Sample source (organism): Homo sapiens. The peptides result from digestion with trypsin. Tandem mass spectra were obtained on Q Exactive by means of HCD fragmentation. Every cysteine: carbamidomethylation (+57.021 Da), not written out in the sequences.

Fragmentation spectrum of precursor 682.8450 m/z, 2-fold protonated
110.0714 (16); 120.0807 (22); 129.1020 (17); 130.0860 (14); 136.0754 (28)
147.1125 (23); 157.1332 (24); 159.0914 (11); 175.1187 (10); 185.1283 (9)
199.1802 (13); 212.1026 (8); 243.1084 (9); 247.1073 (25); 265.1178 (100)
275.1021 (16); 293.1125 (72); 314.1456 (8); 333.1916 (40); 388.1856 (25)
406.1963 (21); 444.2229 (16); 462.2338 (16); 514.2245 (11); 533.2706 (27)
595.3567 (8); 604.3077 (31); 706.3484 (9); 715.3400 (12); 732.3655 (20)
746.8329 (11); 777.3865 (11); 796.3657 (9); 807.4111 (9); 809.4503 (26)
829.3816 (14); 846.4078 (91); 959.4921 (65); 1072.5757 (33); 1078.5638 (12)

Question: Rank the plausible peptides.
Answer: EYLLNQAAEWK
Conf.: high, 99%

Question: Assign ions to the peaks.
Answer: 147.1125 = y1; 333.1916 = y2; 462.2338 = y3; 533.2706 = y4; 604.3077 = y5; 732.3655 = y6; 846.4078 = y7; 959.4921 = y8; 1072.5757 = y9; 293.1125 = b2; 406.1963 = b3; 129.1020 = y1-18; 130.0860 = y1-17; 444.2229 = y3-18; 715.3400 = y6-17; 829.3816 = y7-17; 275.1021 = b2-18; 388.1856 = b3-18; 265.1178 = a2; 243.1084 = int. NQ; 314.1456 = int. NQA; 136.0754 = immonium Y; 159.0914 = immonium W

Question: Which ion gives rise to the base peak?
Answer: Ion: a2. m/z: 265.1178. Corresponds to the first 2 residues (EY), charge 1+, minus CO.

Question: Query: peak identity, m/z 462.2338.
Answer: The annotation at m/z 462.2338 is y3, which stands for the last 3 residues (EWK), charge 1+.